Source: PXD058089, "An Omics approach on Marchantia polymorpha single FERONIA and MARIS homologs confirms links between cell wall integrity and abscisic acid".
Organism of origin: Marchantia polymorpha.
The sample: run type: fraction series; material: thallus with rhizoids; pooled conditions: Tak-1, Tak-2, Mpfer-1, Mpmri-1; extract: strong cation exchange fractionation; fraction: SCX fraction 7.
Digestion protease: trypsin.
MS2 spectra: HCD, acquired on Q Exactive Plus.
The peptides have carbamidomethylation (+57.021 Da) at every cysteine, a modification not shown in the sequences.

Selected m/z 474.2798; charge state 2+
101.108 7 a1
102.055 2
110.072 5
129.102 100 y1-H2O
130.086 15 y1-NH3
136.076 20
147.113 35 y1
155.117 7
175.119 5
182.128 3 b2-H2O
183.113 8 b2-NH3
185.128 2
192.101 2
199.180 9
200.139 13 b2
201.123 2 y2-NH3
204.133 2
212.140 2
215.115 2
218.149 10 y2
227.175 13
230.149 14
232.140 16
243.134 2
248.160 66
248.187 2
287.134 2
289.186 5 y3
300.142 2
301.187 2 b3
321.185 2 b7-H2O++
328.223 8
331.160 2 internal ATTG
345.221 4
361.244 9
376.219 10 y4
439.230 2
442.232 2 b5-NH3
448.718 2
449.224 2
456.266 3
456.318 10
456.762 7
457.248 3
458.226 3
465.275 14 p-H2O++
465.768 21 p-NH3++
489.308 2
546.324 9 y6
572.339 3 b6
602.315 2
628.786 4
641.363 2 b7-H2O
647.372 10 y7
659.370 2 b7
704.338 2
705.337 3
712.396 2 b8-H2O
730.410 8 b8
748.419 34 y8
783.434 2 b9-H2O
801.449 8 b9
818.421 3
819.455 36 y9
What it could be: {"KATTGISAAK": 0.99}
Mods: none
Chemical formula: C40H74N12O14
Theoretical neutral mass: 946.5447 Da
Error: +0.3 ppm
Cleavages seen: 8 of 9
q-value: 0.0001
Neutral mass: 946.545 Da
Stretches of unproven order: G5-I6